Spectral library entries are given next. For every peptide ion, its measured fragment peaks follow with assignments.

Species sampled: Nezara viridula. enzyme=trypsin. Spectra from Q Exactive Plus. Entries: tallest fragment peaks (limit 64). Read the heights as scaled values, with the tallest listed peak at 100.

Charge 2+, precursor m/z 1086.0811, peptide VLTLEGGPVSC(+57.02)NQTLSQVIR
163.060   11
169.133   6
175.119   32 y1
185.165   8 a2
186.076   6
187.144   11 LT-CO internal
204.086   18
213.159   19 b2
215.138   18 LT internal
288.202   21 y2
296.196   24 b3-H2O
299.139   11
314.207   36 b3
327.132   7
344.182   16 TLE internal
387.271   20 y3
409.278   14 b4-H2O
425.239   7
427.291   7 b4
428.180   7
440.212   8
443.250   9
457.264   8 LTLE internal
503.282   8
515.331   14 y4
538.321   10 b5-H2O
539.284   9
556.331   11 b5
595.343   6 b6-H2O
602.362   46 y5
616.367   6
652.375   11
670.374   8 b7
715.442   20 y6
751.391   21 y13++
779.903   8 y14++
780.405   9 y14++ M+1
808.418   6 y15++
808.913   7 y15++ M+1
816.496   24 y7
866.501   7 b9
883.463   7
944.551   12 y8
972.532   6
980.497   6
1058.591   20 y9
1119.566   8
1120.560   23
1184.616   38
1218.628   39 y10
1271.650   26
1305.656   85 y11
1307.646   19
1342.686   20
1404.727   7 y12
1441.766   10
1501.776   69 y13
1553.750   8
1554.728   7
1558.801   38 y14
1615.820   100 y15
1727.846   6 y16-NH3
1744.861   43 y16
1755.909   8
P(correct): 0.99

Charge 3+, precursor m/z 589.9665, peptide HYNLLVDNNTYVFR
129.102   100
130.086   4
136.076   19 imm(Y)
147.112   13
175.119   19 y1
185.165   27 LV-CO internal
213.160   9 LV internal
215.102   6 VD internal
230.077   7 DN internal
234.144   19
242.150   8
260.142   22
301.129   24 b2
317.218   4
321.173   4 b5++
322.187   21 y2
341.218   9 NLL internal
373.226   10
391.197   4 YNL internal
397.161   15 b3-H2O
415.171   19 b3
421.255   28 y3
430.301   11
444.739   13
500.262   10 a4
505.238   4
516.307   4
524.823   23
528.255   79 b4
545.287   7
584.319   58 y4
602.313   4
604.311   8
613.347   13 a5
641.339   59 b5
658.852   9
678.326   8
685.363   22 y5
692.438   15
711.364   6
715.394   13
732.367   9
740.409   21 b6
770.418   8
770.910   23
779.430   12
782.385   7 y6-NH3
791.415   8
799.412   15 y6
807.459   30
855.441   12 b7
872.455   7
888.468   25
896.424   10 y7-NH3
913.452   16 y7
920.543   79
994.431   10
995.454   4
1010.463   4 y8-H2O
1011.460   21 y8-NH3
1028.476   22 y8
1048.640   12
1110.528   7 y9-NH3
1127.541   4 y9
P(correct): 0.99

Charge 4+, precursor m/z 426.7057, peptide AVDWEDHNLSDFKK
120.074   4
120.081   74 imm(F)
129.103   60 y1-H2O
130.065   19
130.086   19 y1-NH3
132.081   20
133.061   4
136.076   6
143.045   16
143.108   4
143.118   100 a2
147.113   22 y1
157.097   18
159.092   19 imm(W)
170.060   6
171.113   30 b2
175.119   6
185.165   6
187.087   6
201.124   14 LS internal
205.101   17
211.642   15 y3++
217.097   4
245.093   4
251.150   11
253.093   5 DH internal
274.119   66 DW-CO internal
275.208   6 y2
276.172   11 FK internal
277.152   4
284.103   10
302.113   16 DW internal
364.124   4 EDH-H2O internal
382.135   6 EDH internal
387.272   5
388.273   11
404.260   4
422.278   23 y3
456.224   4
467.887   6
478.167   5
494.765   12 y8++
501.362   6
537.299   4 y4
552.276   13 y9++
588.391   23
589.393   27
607.793   29 y10-H2O++
616.799   25 y10++
620.351   12
621.290   5
622.355   15
624.335   15 y5
686.416   4
702.437   6
703.433   19
709.843   4 y11++
737.417   11 y6
767.353   5 y12++
793.316   5
799.418   6
811.321   5
851.459   5 y7
1112.439   4
P(correct): 0.99

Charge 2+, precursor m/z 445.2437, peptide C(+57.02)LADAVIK
70.066   6
72.081   100 imm(V)
73.047   8
84.045   6
84.081   17 imm(K-NH3)
86.097   26 imm(L/I)
91.058   11
102.055   13
105.066   4
120.081   3
129.102   39 y1-H2O
130.065   13
130.086   7 y1-NH3
133.043   21 a1
136.076   4
147.113   16 y1
149.045   6
155.118   5
157.097   3
159.091   10
161.038   3
167.055   8
175.119   6
183.113   4
185.165   8
187.144   3
201.105   3
216.098   6
225.042   3
229.100   13
246.127   61 a2
258.108   5 ADA internal
260.196   13 y2
274.121   9 b2
286.141   3 DAV internal
289.096   3
329.181   4
341.017   9
345.159   3 b3
353.673   4
357.176   11 ADAV internal
359.028   56
367.684   3
370.172   4
394.718   3
398.166   3
416.177   4
427.302   7
429.088   5
429.243   3
430.302   6 y4
436.239   4 prec-H2O++
470.262   4
545.331   6 y5
574.332   3
602.247   5
603.259   3
616.366   34 y6
674.408   3
678.393   6
729.450   5 y7
734.357   7
788.319   3
789.321   4
P(correct): 0.99

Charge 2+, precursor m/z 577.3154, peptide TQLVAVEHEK
84.045   14 imm(E-H2O)
84.081   12 imm(K-NH3)
86.097   53 imm(L/I)
101.071   5 imm(Q)
102.056   4 imm(E)
105.066   6
110.072   17 imm(H)
119.082   35
120.081   20
129.102   17 y1-H2O
130.087   11 y1-NH3
133.043   25
136.075   5
147.113   25 y1
173.129   14
175.119   5
181.061   3
190.054   5
191.085   5
195.076   19
199.072   4
201.123   9
204.081   4
204.134   11
212.103   5 b2-H2O
217.081   4
217.133   6
228.097   5
230.113   100 b2
233.129   4
239.095   4
245.127   4
248.068   6
262.142   6
270.143   4
343.143   12
343.198   33 b3
355.069   17
413.216   15 y3
439.230   4
467.713   4
476.719   6
494.211   4
502.713   12
503.218   28
518.278   10 y9-NH3++
529.287   19
542.262   6 y4
545.269   4
622.326   4
641.322   12 y5
664.340   21
712.361   41 y6
721.363   45
744.305   11
792.396   40
811.431   40 y7
907.367   6
908.373   9
924.513   54 y8
952.422   12
953.422   14
954.437   5
1039.462   18
P(correct): 0.99